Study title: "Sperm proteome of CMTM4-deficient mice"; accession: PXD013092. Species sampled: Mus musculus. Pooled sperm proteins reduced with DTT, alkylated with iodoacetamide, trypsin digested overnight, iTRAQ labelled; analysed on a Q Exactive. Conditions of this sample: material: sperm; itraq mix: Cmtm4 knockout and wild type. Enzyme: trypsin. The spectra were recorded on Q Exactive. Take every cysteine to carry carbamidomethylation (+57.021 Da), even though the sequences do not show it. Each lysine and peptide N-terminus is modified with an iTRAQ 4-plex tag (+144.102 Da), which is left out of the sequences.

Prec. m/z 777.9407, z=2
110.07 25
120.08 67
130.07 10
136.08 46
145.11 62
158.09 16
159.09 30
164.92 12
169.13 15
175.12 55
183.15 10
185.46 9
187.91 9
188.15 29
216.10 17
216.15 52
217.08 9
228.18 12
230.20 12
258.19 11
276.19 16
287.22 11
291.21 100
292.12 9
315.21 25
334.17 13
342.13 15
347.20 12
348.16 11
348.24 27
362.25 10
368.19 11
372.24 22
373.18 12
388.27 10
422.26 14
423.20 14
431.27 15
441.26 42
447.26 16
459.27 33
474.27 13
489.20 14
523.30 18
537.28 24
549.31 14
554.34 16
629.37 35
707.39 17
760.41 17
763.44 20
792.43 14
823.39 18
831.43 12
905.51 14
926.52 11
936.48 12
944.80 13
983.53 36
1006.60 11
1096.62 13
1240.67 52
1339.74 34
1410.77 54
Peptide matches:
1) AVGSIGYLLFTNR 0.99
Modified residues: only the fixed ones; Calculated mass: 1553.8688 Da; Precursor error: -1.2 ppm; Matched intensity: 56%; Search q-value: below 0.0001; From protein: Low-density lipoprotein receptor (Ldlr, P35951); Residues: 395-407; Organism: Mus musculus; Measured neutral mass: 1553.867 Da
Interpreted peaks:
F immonium	120.08
intact tag	145.11
y1	175.12
y11	1240.67
b1	216.15
Y immonium	136.08
b4-18	441.26
y8	983.53
b6	629.37
y12	1339.74
b4	459.27
a1	188.15
b2	315.21
y4	537.28
b3	372.24
y6	763.44
int(TN)	216.10
y1-17	158.09
b5-18	554.34
int(IGYL)	447.26
a4	431.27
b7	792.43
b8	905.51
int(IGY)	334.17
y9	1096.62
y3-17	373.18
y7	926.52
a2	287.22